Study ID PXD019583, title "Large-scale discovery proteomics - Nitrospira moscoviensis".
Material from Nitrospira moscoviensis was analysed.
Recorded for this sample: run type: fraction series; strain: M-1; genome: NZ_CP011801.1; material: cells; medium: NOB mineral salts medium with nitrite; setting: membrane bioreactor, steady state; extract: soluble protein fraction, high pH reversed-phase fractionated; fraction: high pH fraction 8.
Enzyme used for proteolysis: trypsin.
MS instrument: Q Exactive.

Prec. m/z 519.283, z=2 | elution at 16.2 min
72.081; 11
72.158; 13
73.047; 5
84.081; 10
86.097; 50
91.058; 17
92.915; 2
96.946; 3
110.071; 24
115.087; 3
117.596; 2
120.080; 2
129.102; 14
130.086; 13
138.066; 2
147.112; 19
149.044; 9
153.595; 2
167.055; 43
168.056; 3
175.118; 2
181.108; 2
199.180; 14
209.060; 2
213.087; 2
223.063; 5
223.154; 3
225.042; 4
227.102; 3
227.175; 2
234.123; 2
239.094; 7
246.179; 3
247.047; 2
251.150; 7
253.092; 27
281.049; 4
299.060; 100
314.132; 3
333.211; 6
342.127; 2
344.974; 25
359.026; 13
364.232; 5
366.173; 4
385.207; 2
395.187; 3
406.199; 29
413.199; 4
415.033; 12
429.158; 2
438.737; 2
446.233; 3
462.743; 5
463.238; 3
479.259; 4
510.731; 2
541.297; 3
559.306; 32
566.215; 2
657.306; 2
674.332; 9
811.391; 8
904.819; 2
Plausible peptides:
  ILHDPESVK	confident, 99%
Bonds covered: 7 of 8 | From protein: Uncharacterized protein (NITMOv2_4591, A0A0K2GJ39) | Taxon: Nitrospira moscoviensis | Precursor neutral mass: 1036.551 Da
Identified fragments:
* 147.112 = y1
* 246.179 = y2
* 333.211 = y3
* 559.306 = y5
* 674.332 = y6
* 811.391 = y7
* 406.199 = y7^2+
* 462.743 = y8^2+
* 227.175 = b2
* 364.232 = b3
* 479.259 = b4
* 446.233 = b8^2+
* 129.102 = y1-H2O
* 130.086 = y1-NH3
* 541.297 = y5-H2O
* 657.306 = y6-NH3
* 199.180 = a2
* 314.132 = internal PES
* 342.127 = internal DPE
* 366.173 = internal LHD
* 413.199 = internal PESV
* 429.158 = internal DPES
* 72.081 = imm. V
* 84.081 = imm. K-NH3
* 86.097 = imm. L/I
* 110.071 = imm. H